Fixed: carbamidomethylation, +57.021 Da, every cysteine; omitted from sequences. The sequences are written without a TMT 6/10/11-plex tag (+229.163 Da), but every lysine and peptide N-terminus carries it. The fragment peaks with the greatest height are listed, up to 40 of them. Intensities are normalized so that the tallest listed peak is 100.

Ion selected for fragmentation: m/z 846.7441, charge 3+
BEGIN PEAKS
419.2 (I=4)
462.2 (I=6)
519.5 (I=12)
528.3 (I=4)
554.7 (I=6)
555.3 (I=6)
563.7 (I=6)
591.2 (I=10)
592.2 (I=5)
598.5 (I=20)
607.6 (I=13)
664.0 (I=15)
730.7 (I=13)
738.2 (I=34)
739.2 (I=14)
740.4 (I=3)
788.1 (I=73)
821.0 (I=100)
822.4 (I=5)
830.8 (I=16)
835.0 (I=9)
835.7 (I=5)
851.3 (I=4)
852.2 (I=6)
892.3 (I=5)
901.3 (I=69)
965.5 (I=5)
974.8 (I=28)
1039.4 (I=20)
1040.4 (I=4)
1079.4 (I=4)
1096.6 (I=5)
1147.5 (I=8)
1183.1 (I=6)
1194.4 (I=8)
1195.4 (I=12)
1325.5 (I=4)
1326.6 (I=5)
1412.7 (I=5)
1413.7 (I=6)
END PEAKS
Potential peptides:
- HAGISCVTASMDDILFEDTAR (confidence 0.99)
Theoretical neutral mass: 2537.2093 Da | Error: +0.5 ppm | Explained intensity: 63% | Protein match: Acetyl-coenzyme A thioesterase (Acot12, Q9DBK0) | Species: Mus musculus | Residues whose order the peaks leave open: H1-T8, T19-R21
Identified fragments: y4+ at 462.2, b8-H2O++ at 519.5, b8++ at 528.3, b9++ at 563.7, y5+ at 591.2, y5+ isotope at 592.2, b10-H2O++ at 598.5, b10++ at 607.6, b12++ at 730.7, y6+ at 738.2, y6+ isotope at 739.2, b13++ at 788.1, y7+ at 851.3, b15++ at 901.3, b16-H2O++ at 965.5, b16++ at 974.8, b17++ at 1039.4, y9+ at 1079.4, b18++ at 1096.6, y10+ at 1194.4, y11+ at 1325.5, b11-H2O+ at 1326.6, y12+ at 1412.7

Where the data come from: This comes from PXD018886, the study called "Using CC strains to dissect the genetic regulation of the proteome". Organism(s): Mus musculus. Conditions of this sample: material: liver; strain: Collaborative Cross inbred strains (mixed); mixed: 10 Collaborative Cross mice of both sexes plus pooled reference channel. Protein digestion was performed with trypsin. Instrument: Orbitrap Fusion Lumos (fragmentation by CID). Fragment m/z values are accurate only to about 0.5.